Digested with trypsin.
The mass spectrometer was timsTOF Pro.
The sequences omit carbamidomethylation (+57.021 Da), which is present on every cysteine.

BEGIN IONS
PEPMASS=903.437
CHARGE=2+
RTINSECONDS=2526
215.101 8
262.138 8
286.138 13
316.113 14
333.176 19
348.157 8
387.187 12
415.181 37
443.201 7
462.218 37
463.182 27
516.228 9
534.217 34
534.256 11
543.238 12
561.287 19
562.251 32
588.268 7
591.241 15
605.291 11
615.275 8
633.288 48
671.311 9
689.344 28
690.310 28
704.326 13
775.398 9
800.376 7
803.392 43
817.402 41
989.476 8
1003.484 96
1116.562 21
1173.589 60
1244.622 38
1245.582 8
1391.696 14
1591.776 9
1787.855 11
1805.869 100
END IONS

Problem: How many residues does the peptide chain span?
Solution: Number of residues: 16.

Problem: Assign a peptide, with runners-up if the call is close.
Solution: VDAEFAGIWQQVEADK - 0.99

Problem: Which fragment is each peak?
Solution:
precursor+	1805.869
y8+	1003.484
y10+	1173.589
b6+	633.288
b8+	803.392
y7+	817.402
y11+	1244.622
b4+	415.181
y4+	462.218
b5+	562.251
y6+	689.344
b7+	690.310
DAEF internal	463.182
y9+	1116.562
y5+	561.287
y3+	333.176
y12+	1391.696
DAE internal	316.113
b3+	286.138
a4+	387.187
a6+	605.291
a5+	534.256
a8+	775.398
y14+	1591.776
AEF internal	348.157
y2+	262.138
b11+	1245.582
b9+	989.476
b6-H2O+	615.275
b2+	215.101
y7-NH3+	800.376
WQQ internal	443.201

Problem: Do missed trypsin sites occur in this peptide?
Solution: None present.